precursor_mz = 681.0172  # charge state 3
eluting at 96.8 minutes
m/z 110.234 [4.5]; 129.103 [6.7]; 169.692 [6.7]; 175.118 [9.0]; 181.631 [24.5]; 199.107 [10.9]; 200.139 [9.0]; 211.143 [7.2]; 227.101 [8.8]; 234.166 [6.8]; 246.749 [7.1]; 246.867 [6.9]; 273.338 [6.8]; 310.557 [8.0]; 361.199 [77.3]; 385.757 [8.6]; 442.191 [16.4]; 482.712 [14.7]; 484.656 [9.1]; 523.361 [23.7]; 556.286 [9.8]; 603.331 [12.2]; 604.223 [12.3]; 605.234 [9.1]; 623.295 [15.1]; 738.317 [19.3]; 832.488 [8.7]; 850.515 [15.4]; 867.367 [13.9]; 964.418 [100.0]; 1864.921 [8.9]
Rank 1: KAPILPTENLPEDFDWR, probability 0.99
Precursor error: -0.9 ppm
Intensity explained: 73%
Cleavages seen: 9 of 16
Specificity: one end was not made by the enzyme
Fragment ions:
mz,ion
175.12,y1
199.11,int(PT)
200.14,b2
211.14,int(PI)
227.10,int(PE)
361.20,y2
442.19,int(PTEN)
482.71,y7²⁺
523.36,b5
604.22,int(PEDFD)
623.30,y4
738.32,y5
832.49,b8-H2O
850.52,b8
867.37,y6
964.42,y7

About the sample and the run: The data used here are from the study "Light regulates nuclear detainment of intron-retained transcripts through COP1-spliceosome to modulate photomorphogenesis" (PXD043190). The sample derives from Arabidopsis thaliana. Conditions of this sample: genotype: DCS3 overexpression (HA tag); treatment: immunoprecipitation bait DCS3 (HA tag). Protease for the digest: trypsin. Fragment spectra were generated by HCD and measured on Orbitrap Fusion.